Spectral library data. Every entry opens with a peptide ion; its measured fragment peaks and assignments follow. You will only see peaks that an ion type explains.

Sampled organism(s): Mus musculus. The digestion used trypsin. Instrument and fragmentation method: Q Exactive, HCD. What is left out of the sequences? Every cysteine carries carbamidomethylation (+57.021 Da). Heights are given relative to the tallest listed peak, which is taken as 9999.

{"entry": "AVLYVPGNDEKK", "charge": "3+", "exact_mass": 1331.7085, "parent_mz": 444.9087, "peakList": [[102.055,704,"imm. E"],[129.102,3413,"y(1)-H2O"],[130.086,1385,"y(1)-NH3"],[136.075,6884,"imm. Y"],[143.117,9999,"a(2)"],[147.112,1716,"y(1)"],[171.112,3156,"b(2)"],[235.143,3103,"int YV-CO"],[249.159,6747,"int LY-CO"],[263.138,560,"int YV"],[275.207,583,"y(2)"],[277.154,5854,"int LY"],[384.151,1437,"int PGND"],[385.195,518,"y(7)-H2O^2+"],[394.200,4416,"y(7)^2+"],[404.249,645,"y(3)"],[513.193,759,"int PGNDE"],[641.288,1388,"int PGNDEK"],[690.342,1434,"y(6)"],[787.392,8266,"y(7)"],[886.461,917,"y(8)"]]}
Reliability: 99%

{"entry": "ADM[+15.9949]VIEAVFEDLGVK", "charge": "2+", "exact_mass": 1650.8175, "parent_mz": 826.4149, "peakList": [[120.080,3929,"imm. F"],[129.102,1389,"y(1)-H2O"],[147.112,1454,"y(1)"],[263.069,1278,"int DM[+15.9949]"],[286.138,1122,"int DLG"],[303.202,2847,"y(3)"],[334.105,9999,"b(3)"],[405.178,2979,"a(4)"],[416.286,2848,"y(4)"],[433.173,3966,"b(4)"],[531.313,1586,"y(5)"],[807.422,1973,"y(7)"],[906.490,3091,"y(8)"],[977.526,3198,"y(9)"],[1106.567,4397,"y(10)"],[1219.651,4229,"y(11)"]]}
Reliability: 99%